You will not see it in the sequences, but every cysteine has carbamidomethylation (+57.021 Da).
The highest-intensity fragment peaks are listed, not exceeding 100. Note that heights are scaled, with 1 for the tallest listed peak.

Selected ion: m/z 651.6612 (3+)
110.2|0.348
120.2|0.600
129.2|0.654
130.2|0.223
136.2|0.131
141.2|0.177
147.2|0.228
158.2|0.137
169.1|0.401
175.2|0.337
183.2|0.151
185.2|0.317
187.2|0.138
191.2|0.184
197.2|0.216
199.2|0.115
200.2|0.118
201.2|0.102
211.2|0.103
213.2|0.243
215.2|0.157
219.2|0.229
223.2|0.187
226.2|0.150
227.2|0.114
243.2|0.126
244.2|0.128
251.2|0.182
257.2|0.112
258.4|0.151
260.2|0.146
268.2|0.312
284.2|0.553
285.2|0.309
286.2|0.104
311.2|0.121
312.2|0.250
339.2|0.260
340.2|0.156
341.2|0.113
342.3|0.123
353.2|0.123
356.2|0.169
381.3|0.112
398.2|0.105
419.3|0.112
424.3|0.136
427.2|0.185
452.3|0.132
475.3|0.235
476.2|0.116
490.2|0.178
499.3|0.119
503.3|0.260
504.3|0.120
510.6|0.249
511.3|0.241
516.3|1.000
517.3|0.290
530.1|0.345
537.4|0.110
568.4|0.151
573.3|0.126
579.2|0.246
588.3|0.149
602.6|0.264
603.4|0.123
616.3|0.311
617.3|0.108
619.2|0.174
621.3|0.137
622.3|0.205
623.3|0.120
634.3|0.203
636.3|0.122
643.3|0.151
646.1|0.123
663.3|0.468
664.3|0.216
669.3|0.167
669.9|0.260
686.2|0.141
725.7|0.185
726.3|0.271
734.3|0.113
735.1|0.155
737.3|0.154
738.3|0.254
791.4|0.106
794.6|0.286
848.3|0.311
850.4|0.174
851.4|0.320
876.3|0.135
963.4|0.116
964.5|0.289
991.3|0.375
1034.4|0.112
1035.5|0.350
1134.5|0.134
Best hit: FAFHITTDGGDKFPLMR (99%)
Molecular formula: C90H133N23O24S
Calculated monoisotopic mass: 1951.9615 Da
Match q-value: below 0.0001
Observed mass: 1951.962 Da
Stretches of unproven order: F1-A2, D8-D11, L15-M16
Matched peaks:
ion	m/z
y4	516.3
immonium F	120.2
y5	663.3
immonium H	110.2
y14+++	530.1
y1	175.2
b5	616.3
y4 isotope	517.3
y14++	794.6
b4	503.3
a4	475.3
b2	219.2
y5 isotope	664.3
a2	191.2
y12++	669.3
y10++	568.4
y4-NH3	499.3
y3	419.3
b5 isotope	617.3
y6	791.4

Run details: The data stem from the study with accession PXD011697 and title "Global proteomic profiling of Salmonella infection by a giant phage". Taxon: Salmonella phage SPN3US. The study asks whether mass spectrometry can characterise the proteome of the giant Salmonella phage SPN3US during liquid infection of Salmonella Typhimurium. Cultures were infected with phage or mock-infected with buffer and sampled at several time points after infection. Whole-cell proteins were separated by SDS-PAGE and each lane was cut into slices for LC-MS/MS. Conditions of this sample: material: cells; medium: M9CA medium with glucose. The enzyme used for digestion was trypsin. Instrument of acquisition: Orbitrap Fusion Lumos. Fragments were measured at unit resolution, so match them within 0.5 m/z.